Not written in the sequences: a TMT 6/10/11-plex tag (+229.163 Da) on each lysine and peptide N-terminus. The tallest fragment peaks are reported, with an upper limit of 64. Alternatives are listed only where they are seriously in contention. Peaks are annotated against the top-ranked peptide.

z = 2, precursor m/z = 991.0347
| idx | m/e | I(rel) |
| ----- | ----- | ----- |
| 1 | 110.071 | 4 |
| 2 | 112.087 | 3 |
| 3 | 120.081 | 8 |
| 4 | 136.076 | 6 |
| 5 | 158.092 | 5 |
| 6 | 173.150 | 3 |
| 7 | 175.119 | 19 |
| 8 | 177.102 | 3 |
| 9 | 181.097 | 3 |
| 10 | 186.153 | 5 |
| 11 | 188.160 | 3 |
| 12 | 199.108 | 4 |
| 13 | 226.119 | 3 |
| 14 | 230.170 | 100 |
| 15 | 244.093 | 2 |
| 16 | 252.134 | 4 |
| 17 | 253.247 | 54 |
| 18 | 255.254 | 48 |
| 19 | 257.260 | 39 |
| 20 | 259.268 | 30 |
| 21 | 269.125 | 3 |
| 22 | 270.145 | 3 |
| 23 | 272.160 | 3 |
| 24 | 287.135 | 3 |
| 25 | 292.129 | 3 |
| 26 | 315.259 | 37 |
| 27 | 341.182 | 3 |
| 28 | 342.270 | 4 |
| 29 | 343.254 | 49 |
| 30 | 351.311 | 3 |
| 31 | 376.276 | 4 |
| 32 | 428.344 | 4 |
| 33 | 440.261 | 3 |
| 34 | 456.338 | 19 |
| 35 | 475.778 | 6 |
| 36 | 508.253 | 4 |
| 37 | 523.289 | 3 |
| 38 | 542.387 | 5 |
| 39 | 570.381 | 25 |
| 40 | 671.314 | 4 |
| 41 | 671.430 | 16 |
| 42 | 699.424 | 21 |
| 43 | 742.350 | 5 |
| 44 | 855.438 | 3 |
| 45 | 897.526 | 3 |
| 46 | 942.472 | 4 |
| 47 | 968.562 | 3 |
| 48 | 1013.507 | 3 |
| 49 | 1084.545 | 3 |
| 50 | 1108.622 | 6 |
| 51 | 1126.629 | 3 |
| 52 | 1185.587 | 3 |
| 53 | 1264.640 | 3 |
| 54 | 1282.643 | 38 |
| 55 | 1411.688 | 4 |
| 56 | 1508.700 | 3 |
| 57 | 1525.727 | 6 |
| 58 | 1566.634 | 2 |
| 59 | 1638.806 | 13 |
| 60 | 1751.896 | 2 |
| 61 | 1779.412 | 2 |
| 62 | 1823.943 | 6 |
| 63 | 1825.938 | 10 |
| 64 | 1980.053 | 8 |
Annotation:
ion	m/z
y1	175.12
y4	508.25
y5	671.31
y6	742.35
y7	855.44
y8	942.47
y9	1013.51
y10	1084.55
y11	1185.59
y12	1282.64
y13	1411.69
y14	1525.73
y15	1638.81
b1	343.25
b2	456.34
b3	570.38
b4	699.42
b6	897.53
b7	968.56
b9	1126.63
y1-17	158.09
y2-17	287.14
y12-18	1264.64
y14-17	1508.70
b9-18	1108.62
a1	315.26
a2	428.34
a3	542.39
a4	671.43
int PT-18	181.10
int PT	199.11
int NE	244.09
int PTA-18	252.13
int PTA	270.15
int ASL	272.16
int AYG	292.13
int PTAA	341.18
imm. R-17	112.09
imm. F	120.08
imm. Y	136.08
tag ion	230.17
Peptide call: IINEPTAASLAYGFER
ID confidence: 99%
Precursor mass error: +1.5 ppm | Matched intensity: 65% | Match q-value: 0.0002

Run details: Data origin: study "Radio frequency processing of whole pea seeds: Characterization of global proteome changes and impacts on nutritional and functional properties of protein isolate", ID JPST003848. The biological material was derived from Lathyrus oleraceus subsp. oleraceus. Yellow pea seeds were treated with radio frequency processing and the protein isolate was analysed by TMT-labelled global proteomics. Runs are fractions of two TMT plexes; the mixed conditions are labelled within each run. Recorded for this sample: material: seed protein isolate. Protease for the digest: trypsin. The peptides were measured on Q Exactive.